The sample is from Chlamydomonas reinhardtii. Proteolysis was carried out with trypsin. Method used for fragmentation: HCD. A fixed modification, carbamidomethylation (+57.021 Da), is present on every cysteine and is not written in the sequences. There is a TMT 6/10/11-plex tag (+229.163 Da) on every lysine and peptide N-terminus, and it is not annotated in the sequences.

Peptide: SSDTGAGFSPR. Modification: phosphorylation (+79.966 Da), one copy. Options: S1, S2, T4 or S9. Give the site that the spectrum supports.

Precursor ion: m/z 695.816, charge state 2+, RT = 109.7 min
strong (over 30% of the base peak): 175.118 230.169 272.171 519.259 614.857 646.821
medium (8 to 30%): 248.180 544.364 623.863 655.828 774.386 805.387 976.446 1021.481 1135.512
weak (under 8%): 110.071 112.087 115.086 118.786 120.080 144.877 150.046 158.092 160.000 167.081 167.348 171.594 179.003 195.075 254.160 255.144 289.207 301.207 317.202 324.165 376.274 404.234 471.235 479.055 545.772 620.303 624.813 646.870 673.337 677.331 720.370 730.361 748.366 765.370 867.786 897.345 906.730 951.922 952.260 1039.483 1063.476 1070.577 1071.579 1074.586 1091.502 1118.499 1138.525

SSDTGAGFS[Phospho]PR, modified at S9. ion(s): b5 at 677.331, b6 at 748.366 and b7 at 805.387 | fits: S9 | does not fit: T4. The modification must be on S9, not on S2, to fit b3 at 519.259, b5 at 677.331 and b7 at 805.387. Agreement with b3 at 519.259, b5 at 677.331 and b7 at 805.387 is found for S9 but not for S1.

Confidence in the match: 99%
Explained peaks:
prec-H3PO4^2	646.821
y2	272.171
whole tag	230.169
b3	519.259
y1	175.118
y8-H3PO4	774.386
b7	805.387
y10-H3PO4	976.446
b9-H3PO4	1021.481
b5	677.331
b1	317.202
a6	720.370
b6	748.366
y2-NH3	255.144
y1-NH3	158.092
y2-H2O	254.160
imm(R-NH3)	112.087
y7-H3PO4	673.337
imm(F)	120.080
b6-H2O	730.361
a1	289.207
b2	404.234
b4	620.303